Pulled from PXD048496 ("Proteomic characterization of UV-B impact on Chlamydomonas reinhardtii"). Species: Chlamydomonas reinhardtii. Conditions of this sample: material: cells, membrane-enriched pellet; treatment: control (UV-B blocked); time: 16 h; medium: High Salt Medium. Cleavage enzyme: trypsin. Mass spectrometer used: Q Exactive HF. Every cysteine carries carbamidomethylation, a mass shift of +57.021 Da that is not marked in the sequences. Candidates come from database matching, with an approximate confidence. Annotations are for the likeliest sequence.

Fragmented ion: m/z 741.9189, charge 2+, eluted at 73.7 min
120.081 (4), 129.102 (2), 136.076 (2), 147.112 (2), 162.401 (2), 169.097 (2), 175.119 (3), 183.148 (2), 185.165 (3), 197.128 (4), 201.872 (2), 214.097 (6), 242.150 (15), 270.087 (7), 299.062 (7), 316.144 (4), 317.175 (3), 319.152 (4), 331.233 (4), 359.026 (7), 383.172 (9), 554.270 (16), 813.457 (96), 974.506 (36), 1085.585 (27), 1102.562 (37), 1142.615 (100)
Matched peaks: 147.112 y1 +K, 331.233 y3 +AL, 813.457 y7, 1142.615 y10 +SEL, 242.150 b3 +GAL, 129.102 y1-H2O, 169.097 internal PA, 554.270 internal PAWQA
Proposed sequence: GALVSELPAWQALK - 0.90
PTMs: none; Monoisotopic mass: 1481.8242 Da; Bond coverage: 5 of 13; Protein: Glucose-6-phosphate isomerase (CHLRE_03g175400v5, A8IE23); Residues: 72-85; Precursor neutral mass: 1481.823 Da; Order not shown by the fragments: G1-L3, S5-L7, P8-Q11, A12-L13